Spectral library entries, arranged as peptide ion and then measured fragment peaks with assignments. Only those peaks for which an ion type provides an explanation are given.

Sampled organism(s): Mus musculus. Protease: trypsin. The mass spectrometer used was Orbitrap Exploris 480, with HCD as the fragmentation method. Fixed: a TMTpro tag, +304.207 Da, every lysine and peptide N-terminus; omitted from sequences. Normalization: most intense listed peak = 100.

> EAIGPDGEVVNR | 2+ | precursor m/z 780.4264
[175.1201,35%] "y(1)"; [270.1107,6%] "int GPD"
[272.1374,9%] "y(2)-NH3"; [286.1419,6%] "int GEV"
[305.2164,6%] "tag ion"; [371.2063,4%] "y(3)-NH3"
[388.2328,5%] "y(3)"; [399.1537,8%] "int PDGE"
[406.2643,6%] "a(1)"; [434.2598,31%] "b(1)"
[487.3018,16%] "y(4)"; [505.2970,27%] "b(2)"
[590.3867,8%] "a(3)"; [618.3818,31%] "b(3)"
[656.3398,4%] "y(6)-NH3"; [673.3670,100%] "y(6)"
[675.4037,15%] "b(4)"; [771.3671,6%] "y(7)-NH3"
[885.4483,8%] "y(8)"; [887.4860,18%] "b(6)"
[942.4706,26%] "y(9)"; [1055.5565,13%] "y(10)"
[1073.5496,20%] "b(8)"; [1126.5945,29%] "y(11)"
[1172.6229,8%] "b(9)"
Chance of being right: 99%